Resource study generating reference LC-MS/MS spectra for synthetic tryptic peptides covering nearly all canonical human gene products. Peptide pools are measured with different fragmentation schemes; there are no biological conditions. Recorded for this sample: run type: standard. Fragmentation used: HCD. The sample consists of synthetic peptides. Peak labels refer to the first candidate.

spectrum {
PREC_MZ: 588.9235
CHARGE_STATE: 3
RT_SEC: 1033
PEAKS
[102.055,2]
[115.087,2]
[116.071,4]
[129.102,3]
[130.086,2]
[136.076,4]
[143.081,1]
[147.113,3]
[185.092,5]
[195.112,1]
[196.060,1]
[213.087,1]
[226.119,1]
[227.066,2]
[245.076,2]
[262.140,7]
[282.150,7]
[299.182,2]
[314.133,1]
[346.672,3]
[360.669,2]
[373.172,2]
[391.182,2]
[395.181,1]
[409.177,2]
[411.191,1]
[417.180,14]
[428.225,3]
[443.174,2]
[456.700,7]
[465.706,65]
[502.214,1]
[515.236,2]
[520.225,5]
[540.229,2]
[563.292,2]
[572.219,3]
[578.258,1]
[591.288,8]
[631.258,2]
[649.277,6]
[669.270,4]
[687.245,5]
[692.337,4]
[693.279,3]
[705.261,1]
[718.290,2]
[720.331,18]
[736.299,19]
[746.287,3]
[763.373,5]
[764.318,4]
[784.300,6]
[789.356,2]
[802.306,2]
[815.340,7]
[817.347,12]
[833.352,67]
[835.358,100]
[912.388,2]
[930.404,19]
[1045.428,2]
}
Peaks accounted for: 102.055 [imm E]; 115.087 [a2]; 129.102 [y1-H2O]; 130.086 [y1-NH3]; 136.076 [imm Y]; 143.081 [b2]; 147.113 [y1]; 185.092 [int PS]; 195.112 [int PP]; 213.087 [int DP]; 227.066 [int ED-H2O]; 245.076 [int ED]; 262.140 [y2]; 299.182 [b3]; 314.133 [int PSE]; 360.669 [b6++]; 373.172 [y3-H2O]; 391.182 [y3]; 409.177 [b7-H2O++]; 411.191 [int PPSE]; 417.180 [y7++]; 428.225 [b4]; 443.174 [int PSEE]; 456.700 [y8-H2O++]; 465.706 [y8++]; 502.214 [y4-H2O]; 515.236 [b9++]; 520.225 [y4]; 540.229 [int PPSEE]; 563.292 [a5]; 572.219 [int PSEEE]; 578.258 [int REYE]; 591.288 [b5]; 631.258 [y5-H2O]; 669.270 [y11++]; 687.245 [int PSEEED]; 692.337 [a6]; 718.290 [y6-H2O]; 720.331 [b6]; 736.299 [y6]; 815.340 [y7-H2O]; 817.347 [b7-H2O]; 833.352 [y7]; 835.358 [b7]; 912.388 [y8-H2O]; 930.404 [y8]; 1045.428 [y9]
Peptide call: AAREYEDPPSEEEDK
Confidence: 99%
Could also be: none close
Mods: none | Monoisotopic mass: 1763.7486 Da | Error: +0.0 ppm | Share of listed intensity explained: 90% | Measured neutral mass: 1763.749 Da